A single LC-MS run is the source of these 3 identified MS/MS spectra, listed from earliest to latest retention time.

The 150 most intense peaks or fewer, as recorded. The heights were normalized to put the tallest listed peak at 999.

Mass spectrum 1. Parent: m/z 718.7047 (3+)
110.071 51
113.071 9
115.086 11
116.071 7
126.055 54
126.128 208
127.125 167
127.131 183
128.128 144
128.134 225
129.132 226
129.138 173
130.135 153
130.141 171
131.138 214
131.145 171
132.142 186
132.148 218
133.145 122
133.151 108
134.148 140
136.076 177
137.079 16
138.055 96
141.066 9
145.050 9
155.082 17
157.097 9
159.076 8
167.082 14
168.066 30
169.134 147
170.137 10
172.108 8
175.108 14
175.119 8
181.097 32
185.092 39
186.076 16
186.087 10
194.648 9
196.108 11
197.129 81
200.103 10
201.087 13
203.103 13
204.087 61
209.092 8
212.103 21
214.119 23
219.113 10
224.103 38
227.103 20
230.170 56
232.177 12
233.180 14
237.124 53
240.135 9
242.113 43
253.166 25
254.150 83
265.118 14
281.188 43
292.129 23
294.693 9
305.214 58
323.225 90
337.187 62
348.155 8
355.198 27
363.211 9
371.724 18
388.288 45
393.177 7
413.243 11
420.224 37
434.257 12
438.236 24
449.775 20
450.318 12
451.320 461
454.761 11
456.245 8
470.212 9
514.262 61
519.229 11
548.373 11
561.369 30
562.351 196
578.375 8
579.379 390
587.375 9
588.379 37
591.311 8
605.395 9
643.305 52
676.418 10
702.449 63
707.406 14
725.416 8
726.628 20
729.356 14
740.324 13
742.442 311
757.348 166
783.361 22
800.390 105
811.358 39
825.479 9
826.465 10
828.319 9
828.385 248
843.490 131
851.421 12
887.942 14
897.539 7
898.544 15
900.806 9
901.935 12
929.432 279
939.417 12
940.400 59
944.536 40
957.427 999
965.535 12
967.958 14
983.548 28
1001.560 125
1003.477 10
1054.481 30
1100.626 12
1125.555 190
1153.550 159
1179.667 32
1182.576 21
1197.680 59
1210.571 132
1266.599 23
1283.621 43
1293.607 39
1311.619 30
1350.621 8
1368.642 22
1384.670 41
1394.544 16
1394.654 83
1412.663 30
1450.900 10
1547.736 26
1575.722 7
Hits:
#1 LREDENAEPVGTTYQK(+304.21) (prob. 99%)
Bonds covered: 12 of 15; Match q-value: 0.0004; Protein match: Drebrin (Dbn1, Q07266)
Fragment assignments:
  957.427 b8
  451.320 y1
  579.379 y2
  742.442 y3
  929.432 a8
  828.385 b7
  129.132 tag reporter
  128.134 tag reporter
  132.148 tag reporter
  131.138 tag reporter
  126.128 tag reporter
  562.351 y2-NH3
  1125.555 a10
  132.142 tag reporter
  127.131 tag reporter
  136.076 imm Y
  129.138 tag reporter
  130.141 tag reporter
  131.145 tag reporter
  127.125 tag reporter
  757.348 b6
  1153.550 b10
  130.135 tag reporter
  169.134 internal PV-CO
  128.128 tag reporter
  134.148 tag reporter
  1210.571 b11
  843.490 y4
  1001.560 y6
  133.145 tag reporter
  133.151 tag reporter
  800.390 a7
  254.150 internal PVG
  1394.654 b13-H2O
  197.129 internal PV
  514.262 b4
  940.400 b8-NH3
  1197.680 y8
  305.214 tag ion
  237.124 internal TY-CO
  643.305 b5
  1283.621 a12
  1384.670 a13
  944.536 y5
  185.092 internal TT-H2O
  1293.607 b12-H2O
  811.358 b7-NH3
  1179.667 y8-H2O
  1054.481 b9
  561.369 y2-H2O
  1311.619 b12
  1412.663 b13
  983.548 y6-H2O
  355.198 internal PVGT
  1547.736 a14
  253.166 b2-NH3
  292.129 internal YQ
  1182.576 a11
  227.103 internal EP
  371.724 y3++
  137.079 imm Y M+1
  265.118 internal TY
  175.108 internal TT-CO
  729.356 a6
  201.087 internal AE
  740.324 b6-NH3
  203.103 internal TT
  939.417 b8-H2O
  1100.626 y7
  413.243 y4-H2O++
  519.229 b9-NH3++
  170.137 internal PV-CO M+1
  186.087 internal NA
  826.465 y4-NH3
  141.066 internal GT-H2O
  363.211 y3-NH3++
  157.097 internal VG
  825.479 y4-H2O
  470.212 b8-H2O++
  209.092 internal EP-H2O
  725.416 y3-NH3
  159.076 internal GT
  456.245 internal PVGTT
  1575.722 b14
  393.177 internal TYQ

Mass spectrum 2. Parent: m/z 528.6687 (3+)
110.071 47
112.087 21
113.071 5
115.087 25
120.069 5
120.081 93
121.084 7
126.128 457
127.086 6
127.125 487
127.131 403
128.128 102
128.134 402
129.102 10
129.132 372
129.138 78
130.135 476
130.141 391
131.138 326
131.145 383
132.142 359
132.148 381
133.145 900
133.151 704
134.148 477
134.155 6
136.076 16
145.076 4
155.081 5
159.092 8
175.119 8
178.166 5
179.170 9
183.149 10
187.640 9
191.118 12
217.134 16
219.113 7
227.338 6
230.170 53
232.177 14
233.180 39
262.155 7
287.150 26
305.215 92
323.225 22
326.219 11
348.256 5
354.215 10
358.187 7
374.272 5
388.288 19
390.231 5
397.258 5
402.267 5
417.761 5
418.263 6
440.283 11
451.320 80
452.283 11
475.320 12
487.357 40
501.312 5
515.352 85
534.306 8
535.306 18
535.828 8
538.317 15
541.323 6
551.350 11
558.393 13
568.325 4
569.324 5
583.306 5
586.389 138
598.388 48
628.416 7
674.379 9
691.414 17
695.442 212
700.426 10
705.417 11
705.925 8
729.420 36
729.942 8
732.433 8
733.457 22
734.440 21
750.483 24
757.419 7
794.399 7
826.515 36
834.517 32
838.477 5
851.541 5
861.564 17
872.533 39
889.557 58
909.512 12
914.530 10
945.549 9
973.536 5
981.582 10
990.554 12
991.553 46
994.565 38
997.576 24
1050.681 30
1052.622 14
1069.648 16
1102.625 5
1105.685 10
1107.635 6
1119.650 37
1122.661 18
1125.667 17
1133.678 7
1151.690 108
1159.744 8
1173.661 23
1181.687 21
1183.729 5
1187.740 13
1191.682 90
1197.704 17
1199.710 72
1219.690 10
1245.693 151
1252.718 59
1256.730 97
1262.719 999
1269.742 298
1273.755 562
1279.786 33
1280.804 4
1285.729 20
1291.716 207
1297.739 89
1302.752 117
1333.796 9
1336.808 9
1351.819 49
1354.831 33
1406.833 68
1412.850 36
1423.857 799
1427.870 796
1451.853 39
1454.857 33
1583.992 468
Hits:
#1 (+304.21)-PIAFRPFK(+304.21) (prob. 90%)
Bonds covered: 7 of 7; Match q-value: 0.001
Fragment assignments:
  133.145 tag reporter
  133.151 tag reporter
  127.125 tag reporter
  134.148 tag reporter
  130.135 tag reporter
  1583.992 prec
  126.128 tag reporter
  127.131 tag reporter
  128.134 tag reporter
  130.141 tag reporter
  131.145 tag reporter
  132.148 tag reporter
  129.132 tag reporter
  132.142 tag reporter
  131.138 tag reporter
  695.442 y3
  586.389 b3
  128.128 tag reporter
  120.081 imm F
  305.215 tag ion
  515.352 b2
  451.320 y1
  129.138 tag reporter
  889.557 b5
  598.388 y2
  487.357 a2
  872.533 b5-NH3
  834.517 y4-NH3
  733.457 b4
  112.087 imm R-NH3
  861.564 a5
  1069.648 y6
  1052.622 y6-NH3
  558.393 a3
  981.582 y5-NH3
  1105.685 a7
  121.084 imm F M+1
  1133.678 b7
  134.155 tag reporter
  374.272 a1
  402.267 b1
  417.761 y4-NH3++
  851.541 y4

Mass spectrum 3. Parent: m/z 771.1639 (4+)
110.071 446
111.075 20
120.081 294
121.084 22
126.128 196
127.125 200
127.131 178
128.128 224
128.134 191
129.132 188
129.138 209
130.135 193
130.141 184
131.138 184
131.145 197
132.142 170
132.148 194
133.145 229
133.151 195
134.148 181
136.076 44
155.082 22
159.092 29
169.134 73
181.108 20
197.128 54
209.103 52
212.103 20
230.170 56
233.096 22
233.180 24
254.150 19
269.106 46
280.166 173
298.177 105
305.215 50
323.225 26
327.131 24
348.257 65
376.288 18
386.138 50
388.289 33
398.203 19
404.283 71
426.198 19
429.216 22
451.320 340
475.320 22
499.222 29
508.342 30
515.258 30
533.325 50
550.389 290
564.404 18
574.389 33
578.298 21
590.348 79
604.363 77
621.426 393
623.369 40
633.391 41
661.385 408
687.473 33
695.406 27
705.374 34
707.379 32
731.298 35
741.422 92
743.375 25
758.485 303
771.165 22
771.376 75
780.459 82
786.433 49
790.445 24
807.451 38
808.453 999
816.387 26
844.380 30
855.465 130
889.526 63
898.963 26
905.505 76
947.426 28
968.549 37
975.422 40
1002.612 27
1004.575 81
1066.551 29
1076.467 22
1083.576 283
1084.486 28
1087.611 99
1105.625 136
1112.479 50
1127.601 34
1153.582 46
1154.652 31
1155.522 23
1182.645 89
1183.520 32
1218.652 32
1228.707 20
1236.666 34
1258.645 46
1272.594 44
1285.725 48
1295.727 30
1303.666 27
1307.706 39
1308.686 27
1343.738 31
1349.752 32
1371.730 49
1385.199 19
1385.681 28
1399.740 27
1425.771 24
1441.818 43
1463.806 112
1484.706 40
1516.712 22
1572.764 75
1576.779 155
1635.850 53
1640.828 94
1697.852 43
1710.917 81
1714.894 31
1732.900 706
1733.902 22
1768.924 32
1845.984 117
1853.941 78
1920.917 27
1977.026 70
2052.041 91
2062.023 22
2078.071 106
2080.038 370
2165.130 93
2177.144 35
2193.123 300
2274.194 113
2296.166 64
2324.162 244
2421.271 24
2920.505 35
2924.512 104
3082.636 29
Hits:
#1 (+304.21)-VEGAFPVTMLPGDGVGPELMHAVK(+304.21) and a sodium ion in place of a proton (+21.982 Da), position not fixed by the fragments (prob. 90%)
Protein match: Isocitrate dehydrogenase [NAD] subunit beta, mitochondrial (Idh3B, Q68FX0)
Fragment assignments:
  808.453 b5
  1732.900 y14
  110.071 imm H
  661.385 b4
  621.426 y3
  2080.038 b18
  451.320 y1
  758.485 y4
  2193.123 b19
  120.081 imm F
  550.389 y2
  2324.162 b20
  133.145 tag reporter
  128.128 tag reporter
  129.138 tag reporter
  127.125 tag reporter
  131.145 tag reporter
  126.128 tag reporter
  133.151 tag reporter
  132.148 tag reporter
  130.135 tag reporter
  128.134 tag reporter
  129.132 tag reporter
  130.141 tag reporter
  131.138 tag reporter
  134.148 tag reporter
  127.131 tag reporter
  280.166 internal PVT-H2O
  132.142 tag reporter
  1105.625 b8
  1845.984 y15
  2274.194 y19
  2078.071 y17
  298.177 internal PVT
  1087.611 b8-H2O
  1640.828 b13
  2165.130 a19
  2052.041 a18
  780.459 a5
  1004.575 b7
  590.348 b3
  1853.941 b16
  905.505 b6
  169.134 internal PV-CO
  404.283 b1
  1977.026 y16
  2296.166 a20
  889.526 y5
  197.128 internal PV
  1635.850 y13
  209.103 internal HA
  305.215 tag ion
  533.325 b2
  1285.725 y9
  269.106 internal MH
  1441.818 y11
  1697.852 b14
  633.391 a4
  2177.144 y18
  1236.666 b9
  1349.752 b10
  1218.652 b9-H2O
  1714.894 y14-H2O
  1002.612 y6
  790.445 b5-H2O
  2421.271 y20
  1733.902 y14 M+1
  155.082 internal PG
  121.084 imm F M+1
  771.165 prec++++
  2062.023 b18-H2O
  429.216 internal PVTM
  233.096 internal TM
  111.075 imm H M+1
  181.108 internal HA-CO
  1228.707 y8
  254.150 internal VGP
  376.288 a1

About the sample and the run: Sample source (organism): Rattus norvegicus. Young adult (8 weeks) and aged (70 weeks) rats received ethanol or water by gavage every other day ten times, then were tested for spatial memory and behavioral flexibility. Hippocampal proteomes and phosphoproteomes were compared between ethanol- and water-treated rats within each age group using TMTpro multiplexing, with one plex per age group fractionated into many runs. Recorded for this sample: material: hippocampus; time: young adult (8 weeks old at start); tmt mix: ethanol gavage and water gavage rats; fraction: 6. The enzyme used for digestion was trypsin. The mass spectrometer used for acquisition was Q Exactive HF.